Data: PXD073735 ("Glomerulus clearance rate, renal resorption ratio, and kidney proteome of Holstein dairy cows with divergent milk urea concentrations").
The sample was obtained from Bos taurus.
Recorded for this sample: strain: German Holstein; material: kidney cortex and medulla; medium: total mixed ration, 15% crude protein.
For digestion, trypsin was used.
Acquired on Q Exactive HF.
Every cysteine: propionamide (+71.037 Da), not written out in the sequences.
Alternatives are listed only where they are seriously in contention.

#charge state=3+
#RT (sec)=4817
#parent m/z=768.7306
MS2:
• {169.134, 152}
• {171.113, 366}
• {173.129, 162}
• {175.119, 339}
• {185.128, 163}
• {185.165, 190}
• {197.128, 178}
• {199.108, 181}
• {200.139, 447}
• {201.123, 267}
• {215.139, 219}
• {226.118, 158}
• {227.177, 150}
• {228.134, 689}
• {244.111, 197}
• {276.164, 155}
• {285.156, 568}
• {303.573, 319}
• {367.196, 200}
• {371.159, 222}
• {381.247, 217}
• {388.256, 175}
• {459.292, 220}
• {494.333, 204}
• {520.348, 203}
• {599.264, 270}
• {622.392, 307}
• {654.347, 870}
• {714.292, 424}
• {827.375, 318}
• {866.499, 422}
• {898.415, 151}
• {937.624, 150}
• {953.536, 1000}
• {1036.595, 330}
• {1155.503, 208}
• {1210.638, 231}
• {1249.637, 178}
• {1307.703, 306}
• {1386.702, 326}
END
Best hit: AVPTGDVEDLPCGLVLSSIGYK
Confidence: fairly confident, 90%
Calculated monoisotopic mass: 2303.1719 Da
Backbone bonds with an ion: 7 of 21
Taxon: Bos taurus
Measured neutral mass: 2303.170 Da
Order taken from the database: A1-V2, P3-L10, G13-L14, V15-L16, S17-I19, G20-K22
Peak labels: b2 at 171.113 | y3 at 367.196 | internal-PTGD at 371.159 | internal-PTGDVE at 599.264 | y6 at 654.347 | y8 at 866.499 | y10 at 1036.595 | y11 at 1210.638 | y12 at 1307.703